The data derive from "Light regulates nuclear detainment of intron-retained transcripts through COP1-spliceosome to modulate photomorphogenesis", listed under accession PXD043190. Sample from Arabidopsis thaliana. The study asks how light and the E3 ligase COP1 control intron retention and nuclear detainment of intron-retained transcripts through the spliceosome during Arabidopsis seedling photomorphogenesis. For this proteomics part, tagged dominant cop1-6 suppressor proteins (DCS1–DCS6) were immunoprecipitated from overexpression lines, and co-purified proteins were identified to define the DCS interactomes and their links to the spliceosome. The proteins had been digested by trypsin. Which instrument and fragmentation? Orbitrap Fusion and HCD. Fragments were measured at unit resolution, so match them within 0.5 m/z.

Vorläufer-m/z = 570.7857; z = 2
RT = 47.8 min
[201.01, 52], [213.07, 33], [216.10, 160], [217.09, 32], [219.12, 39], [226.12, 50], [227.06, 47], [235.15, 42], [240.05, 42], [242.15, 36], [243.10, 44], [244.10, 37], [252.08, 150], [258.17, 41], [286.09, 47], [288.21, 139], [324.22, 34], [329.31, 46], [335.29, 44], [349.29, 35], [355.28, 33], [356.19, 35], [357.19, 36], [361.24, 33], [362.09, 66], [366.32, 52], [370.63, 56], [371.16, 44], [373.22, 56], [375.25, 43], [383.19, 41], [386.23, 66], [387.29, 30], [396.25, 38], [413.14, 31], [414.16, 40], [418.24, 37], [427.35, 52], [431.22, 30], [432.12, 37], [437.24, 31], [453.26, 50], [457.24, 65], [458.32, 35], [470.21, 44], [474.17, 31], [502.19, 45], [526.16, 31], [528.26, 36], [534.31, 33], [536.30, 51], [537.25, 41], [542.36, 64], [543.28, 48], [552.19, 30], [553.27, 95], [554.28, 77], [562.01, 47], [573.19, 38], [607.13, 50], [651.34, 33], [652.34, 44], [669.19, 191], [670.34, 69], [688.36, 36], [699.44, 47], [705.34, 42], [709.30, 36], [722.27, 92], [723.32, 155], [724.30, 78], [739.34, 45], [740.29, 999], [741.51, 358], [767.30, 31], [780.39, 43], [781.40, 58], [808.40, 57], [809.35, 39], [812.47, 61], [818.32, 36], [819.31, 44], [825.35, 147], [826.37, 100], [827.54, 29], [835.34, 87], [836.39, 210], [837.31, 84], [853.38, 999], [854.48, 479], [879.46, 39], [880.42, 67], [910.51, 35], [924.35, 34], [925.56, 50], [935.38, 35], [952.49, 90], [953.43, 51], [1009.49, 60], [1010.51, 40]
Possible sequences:
* NHNSTDALVGL 0.99
Modified residues: none | Monoisotopic mass: 1139.5571 Da | Intensity explained: 51% | Measured neutral mass: 1139.557 Da | Cleavage: one end was not made by the enzyme
Matched peaks:
235.15,b2-NH3
252.08,b2
288.21,y3
453.26,b4
536.30,b5-H2O
651.34,b6-H2O
669.19,b6
688.36,y7
722.27,b7-H2O
723.32,b7-NH3
724.30,b7-NH3 iso1
740.29,b7
825.35,a8
835.34,b8-H2O
836.39,b8-NH3
837.31,b8-NH3 iso1
853.38,b8
854.48,b8 iso1
935.38,b9-NH3
952.49,b9
953.43,b9 iso1